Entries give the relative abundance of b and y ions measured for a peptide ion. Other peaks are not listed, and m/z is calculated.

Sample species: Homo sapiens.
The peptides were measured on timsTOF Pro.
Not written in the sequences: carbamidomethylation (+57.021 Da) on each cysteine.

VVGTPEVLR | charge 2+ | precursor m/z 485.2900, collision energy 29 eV
387.27	20 (y3)
516.31	8 (y4)
583.31	6 (b6)
613.37	100 (y5)
714.41	17 (y6)
771.44	81 (y7)
870.50	23 (y8)

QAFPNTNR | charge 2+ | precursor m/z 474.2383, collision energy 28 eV
289.16	5 (y2)
347.17	7 (b3)
390.21	14 (y3)
504.25	11 (y4)
558.27	4 (b5)
601.31	100 (y5)
748.37	38 (y6)
773.36	2 (b7)
819.41	21 (y7)

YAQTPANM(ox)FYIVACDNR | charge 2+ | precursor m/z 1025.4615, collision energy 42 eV
363.17	64 (b3)
404.19	23 (y3)
464.21	87 (b4)
564.22	44 (y4)
632.30	27 (b6)
635.26	100 (y5)
734.33	88 (y6)
746.35	42 (b7)
847.41	93 (y7)
1010.47	71 (y8)
1040.45	49 (b9)
1157.54	33 (y9)
1203.51	12 (b10)
1415.67	72 (b12)
1418.62	32 (y11)

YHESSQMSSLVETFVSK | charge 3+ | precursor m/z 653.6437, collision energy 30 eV
517.20	86 (b4)
581.33	100 (y5)
604.24	39 (b5)
710.37	39 (y6)
732.29	64 (b6)
809.44	31 (y7)
863.34	48 (b7)
922.52	41 (y8)
950.37	57 (b8)
1009.56	44 (y9)
1037.40	33 (b9)
1150.48	25 (b10)
1227.63	51 (y11)

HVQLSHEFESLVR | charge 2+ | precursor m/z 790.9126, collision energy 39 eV
474.30	72 (y4)
478.28	100 (b4)
565.31	41 (b5)
603.35	77 (y5)
750.41	76 (y6)
879.46	38 (y7)
978.48	69 (b8)
1016.52	29 (y8)
1103.55	52 (y9)
1216.63	60 (y10)
1344.69	27 (y11)
1443.76	40 (y12)

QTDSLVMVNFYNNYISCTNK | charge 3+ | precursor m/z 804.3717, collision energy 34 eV
432.17	100 (b4)
545.26	46 (b5)
609.27	66 (y5)
644.33	44 (b6)
722.35	79 (y6)
769.34	85 (y12^2)
775.37	81 (b7)
874.43	92 (b8)
885.41	43 (y7)
988.48	45 (b9)
990.47	6 (y16^2)
999.46	14 (y8)
1033.99	82 (y17^2)
1113.50	24 (y9)
1276.56	31 (y10)

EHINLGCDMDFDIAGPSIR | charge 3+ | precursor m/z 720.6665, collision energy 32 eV
288.20	15 (y2)
375.24	9 (y3)
380.19	9 (b3)
412.69	7 (b7^2)
470.20	18 (b8^2)
472.29	23 (y4)
494.24	19 (b4)
529.31	57 (y5)
535.72	12 (b9^2)
593.24	21 (b10^2)
600.35	100 (y6)
607.32	8 (b5)
664.34	13 (b6)
666.77	16 (b11^2)
713.43	29 (y7)
724.28	25 (b12^2)
780.83	11 (b13^2)
816.35	7 (b14^2)
824.37	13 (b7)
828.46	24 (y8)
939.40	16 (b8)
975.53	11 (y9)
1070.44	18 (b9)
1090.55	16 (y10)
1185.47	11 (b10)
1221.59	8 (y11)
1336.62	3 (y12)
1447.56	15 (b12)

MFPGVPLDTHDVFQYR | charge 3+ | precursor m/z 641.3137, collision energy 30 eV
533.26	100 (y8^2)
613.31	52 (y4)
647.31	72 (y10^2)
695.84	63 (y11^2)
712.38	77 (y5)
745.38	57 (y12^2)
773.89	39 (y13^2)
822.41	72 (y14^2)
827.40	41 (y6)
895.95	35 (y15^2)
1180.54	24 (y9)
1390.68	43 (y11)

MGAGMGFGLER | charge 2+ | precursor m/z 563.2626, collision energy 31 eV
260.11	9 (b3)
304.16	11 (y2)
317.13	5 (b4)
417.25	12 (y3)
448.17	8 (b5)
474.27	10 (y4)
621.34	15 (y5)
678.36	100 (y6)
809.40	6 (y7)
866.42	28 (y8)
937.46	16 (y9)
994.48	25 (y10)

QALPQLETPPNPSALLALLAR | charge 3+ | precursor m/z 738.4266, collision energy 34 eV
359.24	62 (y3)
512.83	40 (y10^2)
543.36	64 (y5)
656.45	52 (y6)
666.90	100 (y13^2)
717.43	16 (y14^2)
769.53	37 (y7)
780.43	42 (b7)
840.57	31 (y8)
881.47	29 (b8)
1024.65	38 (y10)
1138.69	81 (y11)
1189.62	42 (b11)
1235.75	56 (y12)
1332.80	28 (y13)

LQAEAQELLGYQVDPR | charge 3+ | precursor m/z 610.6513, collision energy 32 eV
272.17	77 (y2)
442.23	79 (b4)
486.27	39 (y4)
595.31	99 (y10^2)
614.33	65 (y5)
641.33	41 (b6)
770.37	47 (b7)
777.39	51 (y6)
834.41	71 (y7)
947.49	100 (y8)
996.54	24 (b9)

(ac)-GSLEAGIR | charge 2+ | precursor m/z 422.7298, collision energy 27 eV
288.20	38 (y2)
300.16	8 (b3)
345.22	49 (y3)
416.26	43 (y4)
429.20	59 (b4)
658.39	100 (y6)

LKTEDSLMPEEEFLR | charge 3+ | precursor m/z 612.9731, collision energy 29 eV
394.21	42 (b7^2)
435.27	49 (y3)
460.23	64 (y7^2)
472.28	36 (b4)
525.75	58 (y8^2)
564.31	42 (y4)
587.30	17 (b5)
674.34	21 (b6)
693.36	73 (y5)
747.84	58 (y12^2)
787.42	95 (b7)
822.40	77 (y6)
918.46	61 (b8)
919.45	100 (y7)
1015.51	54 (b9)
1050.49	8 (y8)
1250.61	9 (y10)

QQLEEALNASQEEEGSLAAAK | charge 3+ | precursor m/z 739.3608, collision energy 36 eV
257.12	100 (b2)
360.22	53 (y4)
473.31	45 (y5)
610.29	51 (y12^2)
617.36	52 (y7)
628.29	26 (b5)
699.33	80 (b6)
746.40	75 (y8)
812.41	96 (b7)
875.45	84 (y9)
926.46	56 (b8)
997.49	24 (b9)
1004.49	56 (y10)
1132.55	41 (y11)
1219.58	19 (y12)
1404.66	33 (y14)